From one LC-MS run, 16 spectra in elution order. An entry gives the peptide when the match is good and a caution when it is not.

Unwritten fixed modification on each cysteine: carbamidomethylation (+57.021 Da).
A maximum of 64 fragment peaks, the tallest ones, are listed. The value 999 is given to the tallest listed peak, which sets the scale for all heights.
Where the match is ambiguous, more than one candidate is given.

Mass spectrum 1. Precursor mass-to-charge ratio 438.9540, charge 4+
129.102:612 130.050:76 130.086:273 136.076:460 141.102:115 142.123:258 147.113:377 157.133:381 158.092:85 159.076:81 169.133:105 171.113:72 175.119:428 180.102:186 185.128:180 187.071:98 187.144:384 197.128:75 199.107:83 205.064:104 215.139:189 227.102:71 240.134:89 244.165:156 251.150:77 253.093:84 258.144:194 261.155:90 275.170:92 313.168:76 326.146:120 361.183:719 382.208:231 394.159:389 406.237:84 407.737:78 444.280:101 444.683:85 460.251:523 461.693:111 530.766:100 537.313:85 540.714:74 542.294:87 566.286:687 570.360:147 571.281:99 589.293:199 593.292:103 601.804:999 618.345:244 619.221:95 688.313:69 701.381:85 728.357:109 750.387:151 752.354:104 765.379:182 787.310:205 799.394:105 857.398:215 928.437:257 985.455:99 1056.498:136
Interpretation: ITPAHDHNDYEVGER (confidence 90%)
Modified residues: none
Calculated mass: 1751.7863 Da
Precursor mass error: +0.3 ppm
Assigned peaks: 175.119 = y1 | 361.183 = y3 | 460.251 = y4 | 589.293 = y5 | 752.354 = y6 | 215.139 = b2 | 158.092 = y1-NH3 | 571.281 = y5-H2O | 197.128 = b2-H2O | 187.144 = a2 | 136.076 = Imm-Y

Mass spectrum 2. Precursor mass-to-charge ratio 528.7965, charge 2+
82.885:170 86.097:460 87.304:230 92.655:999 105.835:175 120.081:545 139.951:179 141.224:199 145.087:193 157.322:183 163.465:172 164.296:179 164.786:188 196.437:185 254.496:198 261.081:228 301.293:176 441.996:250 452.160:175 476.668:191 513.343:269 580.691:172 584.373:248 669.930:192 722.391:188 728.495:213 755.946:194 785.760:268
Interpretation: VNCVAPGVIK (confidence 60%); something unlisted (confidence 40%)
Assigned peaks: 513.343 = y5 | 584.373 = y6 | 86.097 = Imm-L/I

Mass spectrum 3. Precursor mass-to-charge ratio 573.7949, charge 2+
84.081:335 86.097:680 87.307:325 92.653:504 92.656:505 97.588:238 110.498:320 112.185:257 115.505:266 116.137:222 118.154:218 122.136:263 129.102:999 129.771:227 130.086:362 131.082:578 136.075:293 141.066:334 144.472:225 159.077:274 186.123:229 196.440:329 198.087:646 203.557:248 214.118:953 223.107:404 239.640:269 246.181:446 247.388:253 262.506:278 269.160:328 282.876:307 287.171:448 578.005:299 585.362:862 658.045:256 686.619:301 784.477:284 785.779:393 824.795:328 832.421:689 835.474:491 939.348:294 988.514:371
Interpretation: GTGVSCPIEVK (confidence 90%)
Modified residues: only the fixed ones
Calculated mass: 1145.5751 Da
Precursor mass error: +0.2 ppm
Assigned peaks: 246.181 = y2 | 585.362 = y5 | 832.421 = y7 | 988.514 = y9 | 159.077 = b2 | 129.102 = y1-H2O | 130.086 = y1-NH3 | 141.066 = b2-H2O | 198.087 = b3-H2O | 131.082 = a2 | 84.081 = Imm-K-NH3 | 86.097 = Imm-L/I

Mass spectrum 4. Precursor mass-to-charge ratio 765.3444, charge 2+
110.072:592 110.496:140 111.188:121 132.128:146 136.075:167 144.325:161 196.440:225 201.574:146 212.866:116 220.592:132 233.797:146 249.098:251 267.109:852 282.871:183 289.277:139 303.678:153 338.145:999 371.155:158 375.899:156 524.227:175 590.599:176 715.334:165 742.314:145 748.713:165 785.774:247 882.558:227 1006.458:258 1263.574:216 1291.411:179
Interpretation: [+42.0106]-SHAWGYAANNGPDK (confidence 90%)
Modified residues: acetylation on the N-terminus
Calculated mass: 1528.6695 Da
Precursor mass error: +3.1 ppm
Assigned peaks: 715.334 = y7 | 1006.458 = y10 | 1263.574 = y12 | 267.109 = b2 | 338.145 = b3 | 524.227 = b4 | 249.098 = b2-H2O | 110.072 = Imm-H | 136.075 = Imm-Y

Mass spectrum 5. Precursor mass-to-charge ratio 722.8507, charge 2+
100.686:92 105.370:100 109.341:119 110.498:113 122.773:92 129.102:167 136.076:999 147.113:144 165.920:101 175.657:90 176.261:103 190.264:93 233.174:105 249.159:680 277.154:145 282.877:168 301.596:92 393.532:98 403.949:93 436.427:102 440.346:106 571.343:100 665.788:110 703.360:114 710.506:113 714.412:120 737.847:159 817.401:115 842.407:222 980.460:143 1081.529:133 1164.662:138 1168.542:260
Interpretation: YLSTYNNAIEEK (confidence 99%)
Modified residues: none
Calculated mass: 1443.6882 Da
Precursor mass error: -0.9 ppm
Assigned peaks: 147.113 = y1 | 703.360 = y6 | 817.401 = y7 | 980.460 = y8 | 1168.542 = y10 | 277.154 = b2 | 129.102 = y1-H2O | 249.159 = a2 | 136.076 = Imm-Y

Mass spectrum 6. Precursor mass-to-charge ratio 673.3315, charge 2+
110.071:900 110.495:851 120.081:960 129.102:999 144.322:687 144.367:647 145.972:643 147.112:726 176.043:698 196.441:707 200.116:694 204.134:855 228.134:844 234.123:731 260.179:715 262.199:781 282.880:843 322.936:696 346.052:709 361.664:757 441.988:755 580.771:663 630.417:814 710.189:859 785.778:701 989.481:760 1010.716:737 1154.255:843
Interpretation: INEGFELMHAGK (confidence 90%)
Modified residues: none
Calculated mass: 1344.6496 Da
Precursor mass error: -0.9 ppm
Assigned peaks: 147.112 = y1 | 204.134 = y2 | 989.481 = y9 | 228.134 = b2 | 129.102 = y1-H2O | 110.071 = Imm-H | 120.081 = Imm-F

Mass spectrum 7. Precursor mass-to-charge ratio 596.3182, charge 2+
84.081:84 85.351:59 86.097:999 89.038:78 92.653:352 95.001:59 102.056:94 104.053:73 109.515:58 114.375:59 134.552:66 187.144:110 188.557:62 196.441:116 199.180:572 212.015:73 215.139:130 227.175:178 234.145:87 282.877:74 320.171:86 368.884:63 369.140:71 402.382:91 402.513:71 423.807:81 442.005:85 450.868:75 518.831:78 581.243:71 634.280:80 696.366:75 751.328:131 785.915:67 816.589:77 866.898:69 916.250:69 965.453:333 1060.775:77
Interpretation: IITLEEQMSK (confidence 90%)
Modified residues: none
Calculated mass: 1190.6217 Da
Precursor mass error: +0.1 ppm
Assigned peaks: 234.145 = y2 | 751.328 = y6 | 965.453 = y8 | 227.175 = b2 | 199.180 = a2 | 187.144 = internal IT-CO | 215.139 = internal IT | 84.081 = Imm-K-NH3 | 86.097 = Imm-L/I | 102.056 = Imm-E | 104.053 = Imm-M

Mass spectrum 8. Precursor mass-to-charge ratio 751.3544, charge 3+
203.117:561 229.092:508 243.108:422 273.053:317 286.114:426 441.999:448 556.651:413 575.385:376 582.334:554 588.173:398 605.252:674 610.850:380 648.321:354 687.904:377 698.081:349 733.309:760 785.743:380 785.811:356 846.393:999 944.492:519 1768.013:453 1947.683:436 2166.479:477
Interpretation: NNGLLAHESEVNQLQEEGDR (confidence 90%)
Modified residues: none
Calculated mass: 2251.0465 Da
Precursor mass error: -2.3 ppm
Assigned peaks: 605.252 = y5 | 733.309 = y6 | 846.393 = y7 | 229.092 = b2 | 286.114 = b3

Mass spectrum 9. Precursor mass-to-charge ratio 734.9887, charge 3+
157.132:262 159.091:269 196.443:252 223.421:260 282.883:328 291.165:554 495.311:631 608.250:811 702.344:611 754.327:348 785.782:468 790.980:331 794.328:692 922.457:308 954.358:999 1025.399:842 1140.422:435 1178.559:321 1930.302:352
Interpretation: AQQMHTGPVLDACWSDDGSK (confidence 90%)
Modified residues: only the fixed ones
Calculated mass: 2201.9470 Da
Precursor mass error: -1.2 ppm
Assigned peaks: 291.165 = y3 | 608.250 = y6 | 794.328 = y7 | 954.358 = y8 | 1025.399 = y9 | 1140.422 = y10 | 754.327 = b7 | 1178.559 = b11 | 159.091 = Imm-W

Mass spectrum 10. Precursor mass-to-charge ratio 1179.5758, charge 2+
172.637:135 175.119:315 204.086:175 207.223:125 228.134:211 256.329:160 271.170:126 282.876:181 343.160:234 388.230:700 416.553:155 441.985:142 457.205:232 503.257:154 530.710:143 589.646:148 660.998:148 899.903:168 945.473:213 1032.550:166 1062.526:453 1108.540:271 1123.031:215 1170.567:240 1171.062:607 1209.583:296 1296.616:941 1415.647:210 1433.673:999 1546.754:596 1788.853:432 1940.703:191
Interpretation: LNDQVNQLHSTYNSLQDNVR (confidence 99%)
Modified residues: none
Calculated mass: 2357.1360 Da
Precursor mass error: +0.4 ppm
Assigned peaks: 175.119 = y1 | 388.230 = y3 | 503.257 = y4 | 945.473 = y8 | 1108.540 = y9 | 1209.583 = y10 | 1296.616 = y11 | 1433.673 = y12 | 1546.754 = y13 | 1788.853 = y15 | 1123.031 = y19++ | 228.134 = b2 | 343.160 = b3 | 1062.526 = b9 | 1170.567 = p-H2O++ | 1171.062 = p-NH3++ | 457.205 = internal NDQV

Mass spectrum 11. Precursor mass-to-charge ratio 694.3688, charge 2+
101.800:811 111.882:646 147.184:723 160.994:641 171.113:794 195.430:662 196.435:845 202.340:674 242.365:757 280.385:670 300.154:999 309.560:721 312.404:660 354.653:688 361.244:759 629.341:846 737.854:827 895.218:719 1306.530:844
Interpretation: VAELEEEVQTLK (confidence 90%)
Modified residues: none
Calculated mass: 1386.7242 Da
Precursor mass error: -0.8 ppm
Assigned peaks: 361.244 = y3 | 171.113 = b2 | 300.154 = b3

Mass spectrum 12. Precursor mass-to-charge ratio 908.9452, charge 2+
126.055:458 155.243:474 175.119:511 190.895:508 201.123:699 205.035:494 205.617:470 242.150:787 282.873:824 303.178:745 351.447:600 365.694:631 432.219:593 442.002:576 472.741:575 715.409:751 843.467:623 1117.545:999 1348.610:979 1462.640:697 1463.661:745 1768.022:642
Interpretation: GALINCANCQGLLEQR (confidence 99%)
Modified residues: only the fixed ones
Calculated mass: 1815.8720 Da
Precursor mass error: +2.1 ppm
Assigned peaks: 175.119 = y1 | 303.178 = y2 | 432.219 = y3 | 715.409 = y6 | 843.467 = y7 | 1117.545 = y9 | 1348.610 = y11 | 1462.640 = y12 | 242.150 = b3

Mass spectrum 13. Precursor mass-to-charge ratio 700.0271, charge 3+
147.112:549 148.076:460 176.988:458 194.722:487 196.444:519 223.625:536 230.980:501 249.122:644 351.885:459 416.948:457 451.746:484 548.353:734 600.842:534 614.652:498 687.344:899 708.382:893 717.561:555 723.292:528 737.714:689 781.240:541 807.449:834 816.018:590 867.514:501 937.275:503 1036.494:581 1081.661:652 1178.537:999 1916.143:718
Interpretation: VHVLVCVIPASTVSQMDDK (confidence 90%)
Modified residues: only the fixed ones
Calculated mass: 2097.0598 Da
Precursor mass error: -0.2 ppm
Assigned peaks: 147.112 = y1 | 723.292 = y6 | 1178.537 = y11 | 548.353 = b5 | 708.382 = b6 | 807.449 = b7

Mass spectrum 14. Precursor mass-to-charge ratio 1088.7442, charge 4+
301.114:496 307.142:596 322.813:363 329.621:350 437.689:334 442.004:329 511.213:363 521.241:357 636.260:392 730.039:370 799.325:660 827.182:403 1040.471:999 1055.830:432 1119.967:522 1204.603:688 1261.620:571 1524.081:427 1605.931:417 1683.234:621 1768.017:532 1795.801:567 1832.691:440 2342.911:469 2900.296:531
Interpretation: ENGLNAGLAFPTGCSLNHCAAHYTPNAGDTTVLQYDDVCK (confidence 60%); something unlisted (confidence 40%)
Assigned peaks: 307.142 = y2 | 521.241 = y4 | 636.260 = y5 | 799.325 = y6 | 1040.471 = y8 | 1795.801 = y16 | 1683.234 = y30++ | 301.114 = b3 | 511.213 = b5-NH3

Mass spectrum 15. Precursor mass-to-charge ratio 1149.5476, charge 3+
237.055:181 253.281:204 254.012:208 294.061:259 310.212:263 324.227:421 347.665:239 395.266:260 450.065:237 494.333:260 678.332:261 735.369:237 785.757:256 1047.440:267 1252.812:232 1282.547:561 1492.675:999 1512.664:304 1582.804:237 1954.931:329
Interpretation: VPLLASEDMREDLIENEPITCIDDTSVDEK (confidence 90%)
Modified residues: only the fixed ones
Calculated mass: 3445.6116 Da
Precursor mass error: +2.7 ppm
Assigned peaks: 678.332 = y6 | 1282.547 = y11 | 1492.675 = y13 | 1512.664 = y26++ | 310.212 = b3 | 494.333 = b5 | 735.369 = b13++ | 1582.804 = b14 | 1954.931 = b17 | 324.227 = internal PLL | 395.266 = internal PLLA

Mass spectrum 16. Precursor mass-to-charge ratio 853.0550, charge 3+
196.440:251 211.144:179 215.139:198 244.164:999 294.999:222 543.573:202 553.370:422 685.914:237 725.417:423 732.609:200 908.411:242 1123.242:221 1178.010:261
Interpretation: GGSGSTYNLALEEDCMFGDPIVPK (confidence 60%); something unlisted (confidence 40%)
Assigned peaks: 244.164 = y2 | 553.370 = y5 | 725.417 = y7 | 908.411 = b10 | 211.144 = internal PI

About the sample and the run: The sample comes from Sparus aurata. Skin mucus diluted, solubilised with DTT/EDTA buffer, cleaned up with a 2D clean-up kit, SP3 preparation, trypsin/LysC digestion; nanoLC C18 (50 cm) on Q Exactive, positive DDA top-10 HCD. Sample details: material: skin mucus; treatment: hypoxia. Digestion: trypsin. Measurements were performed with Q Exactive as the instrument.